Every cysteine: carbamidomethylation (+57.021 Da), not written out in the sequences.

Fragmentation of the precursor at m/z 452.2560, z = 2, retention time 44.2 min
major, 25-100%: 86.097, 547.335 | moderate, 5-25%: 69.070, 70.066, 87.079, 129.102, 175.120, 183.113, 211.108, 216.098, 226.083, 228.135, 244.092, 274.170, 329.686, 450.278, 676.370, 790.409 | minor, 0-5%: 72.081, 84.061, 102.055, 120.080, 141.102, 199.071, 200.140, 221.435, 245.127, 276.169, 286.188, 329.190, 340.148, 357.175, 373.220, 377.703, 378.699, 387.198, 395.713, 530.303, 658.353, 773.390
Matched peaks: y_1 175.120, y_3 450.278, y_4 547.335, y_4 2+ 274.170, y_5 676.370, y_6 790.409, y_6 2+ 395.713, b_2 228.135, b_3 357.175, y_2-NH3 286.188, y_4-NH3 530.303, y_5-H2O 2+ 329.686, y_6-NH3 773.390, y_6-NH3 2+ 387.198, b_2-NH3 211.108, b_3-NH3 340.148, a_2 200.140, int. NE-CO 216.098, int. NE-H2O 226.083, int. NE 244.092, int. PF 245.127, int. FK 276.169, int. PFK 373.220, immonium P 70.066, immonium L/I 86.097, immonium E 102.055, immonium F 120.080
Best match: INEPFKR
P(correct): 99%
Could also be: none found
Modified residues: none
Precursor mass error: +0.1 ppm
Protein: Lysine--tRNA ligase (lysS, Q04LI2)
Residues: 314-320
Species: Streptococcus pneumoniae
Order not shown by the fragments: F5-K6

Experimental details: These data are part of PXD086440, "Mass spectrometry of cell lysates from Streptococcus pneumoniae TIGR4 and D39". Species in the dataset: Streptococcus pneumoniae TIGR4 and Streptococcus pneumoniae D39. The proteins underwent trypsin digestion. Data acquired on Q Exactive HF.